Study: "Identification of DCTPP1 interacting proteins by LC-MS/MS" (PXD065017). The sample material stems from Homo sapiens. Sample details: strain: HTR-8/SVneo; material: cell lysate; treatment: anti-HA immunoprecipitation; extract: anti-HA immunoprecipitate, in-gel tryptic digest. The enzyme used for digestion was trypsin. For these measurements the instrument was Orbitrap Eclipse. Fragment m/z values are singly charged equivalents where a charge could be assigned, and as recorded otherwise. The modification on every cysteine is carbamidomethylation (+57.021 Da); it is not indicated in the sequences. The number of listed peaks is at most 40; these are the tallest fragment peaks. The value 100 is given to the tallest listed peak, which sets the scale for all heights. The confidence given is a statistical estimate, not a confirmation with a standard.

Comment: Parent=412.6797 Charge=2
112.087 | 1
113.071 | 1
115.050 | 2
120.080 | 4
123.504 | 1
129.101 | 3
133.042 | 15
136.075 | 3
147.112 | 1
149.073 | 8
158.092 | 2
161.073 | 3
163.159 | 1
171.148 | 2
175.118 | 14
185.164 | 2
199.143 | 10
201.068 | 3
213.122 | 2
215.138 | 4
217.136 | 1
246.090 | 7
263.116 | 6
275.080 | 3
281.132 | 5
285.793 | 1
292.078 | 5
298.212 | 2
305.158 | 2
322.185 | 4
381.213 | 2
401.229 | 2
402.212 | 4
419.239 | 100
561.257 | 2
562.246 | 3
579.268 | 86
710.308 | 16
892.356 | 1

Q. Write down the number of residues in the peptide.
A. 7 amino acid residues.

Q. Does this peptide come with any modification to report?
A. No modifications to list.

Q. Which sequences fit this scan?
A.
1. GGMCPFR	99%

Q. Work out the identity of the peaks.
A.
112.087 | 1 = immonium R-NH3
113.071 | 1 = unknown
115.050 | 2 = b(2)
120.080 | 4 = immonium F
123.504 | 1 = unknown
129.101 | 3 = unknown
133.042 | 15 = immonium C(cam)
136.075 | 3 = unknown
147.112 | 1 = unknown
149.073 | 8 = unknown
158.092 | 2 = y(1)-NH3
161.073 | 3 = unknown
163.159 | 1 = unknown
171.148 | 2 = unknown
175.118 | 14 = y(1)
185.164 | 2 = unknown
199.143 | 10 = unknown
201.068 | 3 = unknown
213.122 | 2 = unknown
215.138 | 4 = unknown
217.136 | 1 = unknown
246.090 | 7 = b(3)
263.116 | 6 = unknown
275.080 | 3 = unknown
281.132 | 5 = unknown
285.793 | 1 = unknown
292.078 | 5 = MC internal
298.212 | 2 = unknown
305.158 | 2 = y(2)-NH3
322.185 | 4 = y(2)
381.213 | 2 = unknown
401.229 | 2 = y(3)-H2O
402.212 | 4 = y(3)-NH3
419.239 | 100 = y(3)
561.257 | 2 = y(4)-H2O
562.246 | 3 = y(4)-NH3
579.268 | 86 = y(4)
710.308 | 16 = y(5)
892.356 | 1 = unknown

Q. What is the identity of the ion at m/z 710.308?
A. The ion y(5) accounts for m/z 710.308: the last 5 residues (MCPFR), charge 1+.

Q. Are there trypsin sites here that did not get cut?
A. None present.

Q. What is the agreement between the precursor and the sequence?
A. Computed m/z 412.6807, giving -2.5 ppm error.

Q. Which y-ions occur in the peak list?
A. y1, y2, y3, y4 and y5.